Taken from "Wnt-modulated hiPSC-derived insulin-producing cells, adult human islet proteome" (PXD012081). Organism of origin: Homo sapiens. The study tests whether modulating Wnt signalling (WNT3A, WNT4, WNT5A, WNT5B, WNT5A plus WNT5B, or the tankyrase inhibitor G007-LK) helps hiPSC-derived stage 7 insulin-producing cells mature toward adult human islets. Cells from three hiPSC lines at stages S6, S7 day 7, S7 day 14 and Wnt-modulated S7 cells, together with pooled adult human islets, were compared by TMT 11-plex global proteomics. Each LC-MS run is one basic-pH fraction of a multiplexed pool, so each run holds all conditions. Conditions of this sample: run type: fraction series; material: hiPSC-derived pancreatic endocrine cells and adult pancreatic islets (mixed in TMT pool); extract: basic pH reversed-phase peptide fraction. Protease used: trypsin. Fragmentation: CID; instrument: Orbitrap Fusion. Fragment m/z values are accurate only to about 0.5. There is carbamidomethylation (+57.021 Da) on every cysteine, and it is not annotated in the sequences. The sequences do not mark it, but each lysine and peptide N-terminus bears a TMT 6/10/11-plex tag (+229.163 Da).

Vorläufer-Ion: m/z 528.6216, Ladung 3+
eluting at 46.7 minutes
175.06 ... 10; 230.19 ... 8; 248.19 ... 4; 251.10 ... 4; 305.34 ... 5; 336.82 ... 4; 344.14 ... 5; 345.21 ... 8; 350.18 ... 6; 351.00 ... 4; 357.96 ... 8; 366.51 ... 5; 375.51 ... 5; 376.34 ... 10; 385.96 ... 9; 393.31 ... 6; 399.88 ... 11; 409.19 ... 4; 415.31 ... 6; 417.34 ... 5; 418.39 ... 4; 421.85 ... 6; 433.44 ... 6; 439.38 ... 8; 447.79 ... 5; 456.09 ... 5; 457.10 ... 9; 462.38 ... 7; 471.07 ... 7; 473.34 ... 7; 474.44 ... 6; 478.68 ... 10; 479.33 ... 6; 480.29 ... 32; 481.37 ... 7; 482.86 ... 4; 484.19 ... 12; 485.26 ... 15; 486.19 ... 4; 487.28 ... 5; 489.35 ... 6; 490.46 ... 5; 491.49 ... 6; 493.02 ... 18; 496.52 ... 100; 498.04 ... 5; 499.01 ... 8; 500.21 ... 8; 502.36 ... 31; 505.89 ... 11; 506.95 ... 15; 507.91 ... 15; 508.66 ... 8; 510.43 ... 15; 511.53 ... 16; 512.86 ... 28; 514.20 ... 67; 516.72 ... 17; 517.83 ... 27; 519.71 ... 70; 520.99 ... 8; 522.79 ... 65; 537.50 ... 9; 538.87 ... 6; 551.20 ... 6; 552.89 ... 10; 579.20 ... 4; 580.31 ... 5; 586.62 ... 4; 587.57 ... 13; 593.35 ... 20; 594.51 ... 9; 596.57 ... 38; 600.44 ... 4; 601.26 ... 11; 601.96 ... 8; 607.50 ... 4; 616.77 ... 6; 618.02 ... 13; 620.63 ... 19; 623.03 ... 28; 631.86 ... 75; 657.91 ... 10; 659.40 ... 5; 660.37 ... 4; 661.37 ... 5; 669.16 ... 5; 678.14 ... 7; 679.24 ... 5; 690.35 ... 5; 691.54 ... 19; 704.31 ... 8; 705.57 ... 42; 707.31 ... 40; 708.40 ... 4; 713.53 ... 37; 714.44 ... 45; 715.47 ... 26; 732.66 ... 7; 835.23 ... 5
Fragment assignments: y1 (175.06); b1 (345.21); y3 (393.31); a2 (473.34); y4 (480.29); y4 M+1 (481.37); b2-NH3 (484.19); b6^2+ (496.52); p-H2O^3+ (522.79); b7^2+ (552.89); y5 (593.35); y5 M+1 (594.51); b8^2+ (596.57); y10^2+ (620.63); b9-H2O^2+ (623.03); b9^2+ (631.86); b10^2+ (705.57); y6 (707.31); y6 M+1 (708.40)
Proposed peptide: DRFTQNLSAFR (confidence 99%)
Bond coverage: 7 of 10; From protein: Exportin-7 (XPO7, Q9UIA9); Order not shown by the fragments: R2-Q5